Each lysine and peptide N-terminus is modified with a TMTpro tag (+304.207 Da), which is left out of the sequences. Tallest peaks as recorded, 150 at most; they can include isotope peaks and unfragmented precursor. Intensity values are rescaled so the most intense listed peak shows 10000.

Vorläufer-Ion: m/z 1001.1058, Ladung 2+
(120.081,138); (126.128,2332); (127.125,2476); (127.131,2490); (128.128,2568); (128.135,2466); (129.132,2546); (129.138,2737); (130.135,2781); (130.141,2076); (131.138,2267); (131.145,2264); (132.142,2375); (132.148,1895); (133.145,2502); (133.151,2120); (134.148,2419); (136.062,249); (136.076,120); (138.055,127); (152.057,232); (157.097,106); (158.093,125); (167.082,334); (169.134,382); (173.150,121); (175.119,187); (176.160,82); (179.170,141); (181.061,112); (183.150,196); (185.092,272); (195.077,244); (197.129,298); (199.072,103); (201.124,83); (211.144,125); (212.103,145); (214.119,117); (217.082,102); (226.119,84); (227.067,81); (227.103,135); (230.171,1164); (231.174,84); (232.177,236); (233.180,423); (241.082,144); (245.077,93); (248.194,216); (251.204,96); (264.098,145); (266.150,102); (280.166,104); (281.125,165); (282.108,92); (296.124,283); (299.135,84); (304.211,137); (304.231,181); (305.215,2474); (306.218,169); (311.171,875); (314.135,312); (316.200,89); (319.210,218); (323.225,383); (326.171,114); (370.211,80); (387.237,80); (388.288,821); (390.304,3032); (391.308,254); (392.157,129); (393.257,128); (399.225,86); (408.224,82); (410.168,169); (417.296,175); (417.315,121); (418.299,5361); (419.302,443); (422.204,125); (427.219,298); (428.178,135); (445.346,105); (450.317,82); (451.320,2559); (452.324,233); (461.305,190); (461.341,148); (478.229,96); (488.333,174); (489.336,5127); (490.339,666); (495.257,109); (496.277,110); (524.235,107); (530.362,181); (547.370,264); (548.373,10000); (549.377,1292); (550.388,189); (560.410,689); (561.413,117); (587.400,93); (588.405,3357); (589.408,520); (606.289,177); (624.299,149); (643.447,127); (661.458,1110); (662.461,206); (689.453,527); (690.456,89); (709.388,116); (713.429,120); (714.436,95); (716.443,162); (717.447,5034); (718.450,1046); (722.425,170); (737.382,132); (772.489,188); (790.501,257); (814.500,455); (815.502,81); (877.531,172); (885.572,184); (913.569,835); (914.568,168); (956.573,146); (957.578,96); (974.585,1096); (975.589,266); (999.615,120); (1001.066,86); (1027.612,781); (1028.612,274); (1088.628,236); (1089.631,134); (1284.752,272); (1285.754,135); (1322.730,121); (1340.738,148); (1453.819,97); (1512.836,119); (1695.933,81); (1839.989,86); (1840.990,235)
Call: IAVEPVNPSELPK
Assignment confidence: 90%
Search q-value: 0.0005
Source protein: 116 kDa U5 small nuclear ribonucleoprotein component (Eftud2, O08810)
Protein positions: 589-601
Neutral mass: 2000.197 Da
Residues whose order the peaks leave open: none
What each peak is:
548.373 → y(2)
418.299 → b(1)
489.336 → b(2)
717.447 → b(4)
588.405 → b(3)
390.304 → a(1)
130.135 → reporter ion
129.138 → reporter ion
128.128 → reporter ion
451.320 → y(1)
129.132 → reporter ion
133.145 → reporter ion
127.131 → reporter ion
127.125 → reporter ion
305.215 → tag ion
128.135 → reporter ion
134.148 → reporter ion
132.142 → reporter ion
126.128 → reporter ion
131.138 → reporter ion
131.145 → reporter ion
133.151 → reporter ion
130.141 → reporter ion
132.148 → reporter ion
549.377 → y(2) 13C
661.458 → y(3)
974.585 → y(6)
718.450 → b(4) 13C
311.171 → internal-PVN
913.569 → b(6)
1027.612 → b(7)
560.410 → a(3)
490.339 → b(2) 13C
689.453 → a(4)
589.408 → b(3) 13C
814.500 → b(5)
419.302 → b(1) 13C
169.134 → internal-PV-28
167.082 → internal-PS-18
314.135 → internal-PSE
427.219 → internal-PSEL
197.129 → internal-PV
296.124 → internal-PSE-18
1028.612 → b(7) 13C
185.092 → internal-PS
1284.752 → y(9)
975.589 → y(6) 13C
790.501 → y(4)
391.308 → a(1) 13C
1088.628 → y(7)
452.324 → y(1) 13C
662.461 → y(3) 13C
183.150 → internal-LP-28
772.489 → y(4)-18
885.572 → a(6)
530.362 → y(2)-18
877.531 → y(5)
306.218 → tag ion 13C
914.568 → b(6) 13C
281.125 → internal-NPS-18
624.299 → internal-PVNPSE
461.341 → a(2)
1340.738 → b(10)
956.573 → y(6)-18
212.103 → internal-NP
227.103 → internal-EP
1285.754 → y(9) 13C
428.178 → internal-NPSE
1089.631 → y(7) 13C
643.447 → y(3)-18
211.144 → internal-LP
1322.730 → b(10)-18
999.615 → a(7)
214.119 → internal-VN
561.413 → a(3) 13C
326.171 → internal-VEP
495.257 → internal-PVNPS
157.097 → internal-PS-28
199.072 → internal-SE-18
217.082 → internal-SE
1453.819 → b(11)
957.578 → y(6)-18 13C
690.456 → a(4) 13C
299.135 → internal-NPS
408.224 → internal-PVNP
815.502 → b(5) 13C

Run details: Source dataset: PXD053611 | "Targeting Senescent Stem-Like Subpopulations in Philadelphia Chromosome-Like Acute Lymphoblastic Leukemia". Origin (species): Mus musculus. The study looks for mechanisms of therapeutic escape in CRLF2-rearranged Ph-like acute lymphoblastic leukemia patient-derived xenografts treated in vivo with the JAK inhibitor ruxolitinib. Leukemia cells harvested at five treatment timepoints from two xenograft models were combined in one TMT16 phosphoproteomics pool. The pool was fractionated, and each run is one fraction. Conditions of this sample: run type: fraction series; material: leukemia cells from xenograft; health: CRLF2-rearranged Ph-like B-cell acute lymphoblastic leukemia; treatment: ruxolitinib in vivo; extract: TiO2 phosphopeptide enrichment; mixed channels: ruxolitinib 0, 3, 7, 28, 56 days in two xenograft models; fraction: 9. Cleavage enzyme: trypsin. Spectra were acquired by HCD fragmentation; the instrument was Q Exactive HF.